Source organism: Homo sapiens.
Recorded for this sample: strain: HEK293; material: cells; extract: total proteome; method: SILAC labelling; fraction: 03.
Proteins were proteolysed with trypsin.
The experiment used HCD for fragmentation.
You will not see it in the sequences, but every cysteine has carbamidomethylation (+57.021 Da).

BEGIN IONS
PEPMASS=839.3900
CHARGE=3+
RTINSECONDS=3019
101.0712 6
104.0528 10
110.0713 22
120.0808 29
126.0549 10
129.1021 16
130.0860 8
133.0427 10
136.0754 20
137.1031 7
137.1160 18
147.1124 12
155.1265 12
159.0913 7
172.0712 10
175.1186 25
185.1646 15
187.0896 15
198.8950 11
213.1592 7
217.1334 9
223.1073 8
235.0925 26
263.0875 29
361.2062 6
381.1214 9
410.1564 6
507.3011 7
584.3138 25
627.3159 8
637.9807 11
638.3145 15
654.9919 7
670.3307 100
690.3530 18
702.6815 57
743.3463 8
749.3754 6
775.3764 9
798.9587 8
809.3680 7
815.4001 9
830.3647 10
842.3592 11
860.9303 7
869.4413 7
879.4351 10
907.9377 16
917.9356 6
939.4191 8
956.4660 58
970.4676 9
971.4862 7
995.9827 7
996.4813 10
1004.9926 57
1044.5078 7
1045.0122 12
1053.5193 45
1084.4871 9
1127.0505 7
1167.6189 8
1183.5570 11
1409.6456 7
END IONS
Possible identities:
1. MMFPPPGQSYPDSALPPQRQDR selected as M+1 (probable, 90%)
Mods: none
Molecular formula: C110H167N31O33S2
Monoisotopic mass: 2514.1784 Da
Matched intensity: 52%
Backbone bonds with an ion: 10 of 21
Observed mass: 2515.148 Da (M+1 peak)
Labelled peaks: 175.1186 = y1; 1167.6189 = y10; 584.3138 = y10^2; 690.3530 = y12^2; 815.4001 = y14^2; 879.4351 = y15^2; 907.9377 = y16^2; 956.4660 = y17^2; 1004.9926 = y18^2; 1053.5193 = y19^2; 702.6815 = y19^3; 1127.0505 = y20^2; 263.0875 = b2; 410.1564 = b3; 995.9827 = y18-H2O^2; 996.4813 = y18-NH3^2; 1044.5078 = y19-H2O^2; 1045.0122 = y19-NH3^2; 1183.5570 = y21-H2O^2; 235.0925 = a2; 101.0712 = Q immonium; 104.0528 = M immonium; 120.0808 = F immonium; 136.0754 = Y immonium